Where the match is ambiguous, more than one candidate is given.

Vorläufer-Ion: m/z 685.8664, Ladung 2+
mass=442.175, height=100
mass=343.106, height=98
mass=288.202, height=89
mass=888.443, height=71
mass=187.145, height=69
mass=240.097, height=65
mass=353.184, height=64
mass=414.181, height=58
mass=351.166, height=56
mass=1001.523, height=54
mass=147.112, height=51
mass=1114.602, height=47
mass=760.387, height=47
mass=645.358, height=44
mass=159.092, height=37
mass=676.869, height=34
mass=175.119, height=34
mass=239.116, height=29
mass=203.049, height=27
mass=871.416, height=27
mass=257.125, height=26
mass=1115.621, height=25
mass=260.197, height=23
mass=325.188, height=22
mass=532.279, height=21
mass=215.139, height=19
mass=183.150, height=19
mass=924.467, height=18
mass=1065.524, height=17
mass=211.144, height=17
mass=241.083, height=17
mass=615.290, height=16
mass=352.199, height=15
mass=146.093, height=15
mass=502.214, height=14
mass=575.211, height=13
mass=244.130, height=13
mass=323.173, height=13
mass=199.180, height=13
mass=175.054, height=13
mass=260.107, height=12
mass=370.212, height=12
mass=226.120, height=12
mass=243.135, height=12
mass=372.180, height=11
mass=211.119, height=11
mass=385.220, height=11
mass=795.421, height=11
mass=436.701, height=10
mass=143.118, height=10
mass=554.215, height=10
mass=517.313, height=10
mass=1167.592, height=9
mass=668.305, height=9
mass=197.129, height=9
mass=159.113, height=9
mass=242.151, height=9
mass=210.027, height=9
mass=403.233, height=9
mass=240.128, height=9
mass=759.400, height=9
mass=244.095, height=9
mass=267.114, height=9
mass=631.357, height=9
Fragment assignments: 175.119 -> y1, 288.202 -> y2, 403.233 -> y3, 532.279 -> y4, 645.358 -> y5, 760.387 -> y6, 888.443 -> y7, 1001.523 -> y8, 1114.602 -> y9, 257.125 -> b2, 370.212 -> b3, 385.220 -> y3-H2O, 372.180 -> y6-NH3++, 871.416 -> y7-NH3, 239.116 -> b2-H2O, 240.097 -> b2-NH3, 352.199 -> b3-H2O, 353.184 -> b3-NH3, 1065.524 -> b9-H2O, 676.869 -> prec-H2O++, 215.139 -> internal LE-CO, 242.151 -> internal QL, 243.135 -> internal LE, 244.095 -> internal QD
Peptide call: QQLLQDLEDLR, probability 0.99
Modifications: none; Calculated mass: 1369.7201 Da; Matched intensity: 46%; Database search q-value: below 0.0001; Organism: Homo sapiens

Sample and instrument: Species: Homo sapiens. USF2 was identified as a repressor of lysosomal genes, and this study seeks its co-repressor complex. GFP-tagged USF2 was overexpressed in HEK293T cells and pulled down with GFP-Trap beads, and the co-purified proteins were identified by LC-MS/MS. The sample: strain: HEK293T; material: cells; genotype: overexpression of GFP-USF2; treatment: GFP-Trap pull-down (bait GFP-USF2); extract: GFP-Trap eluate. Enzyme used for proteolysis: trypsin. Acquired on Orbitrap Exploris 240 with HCD.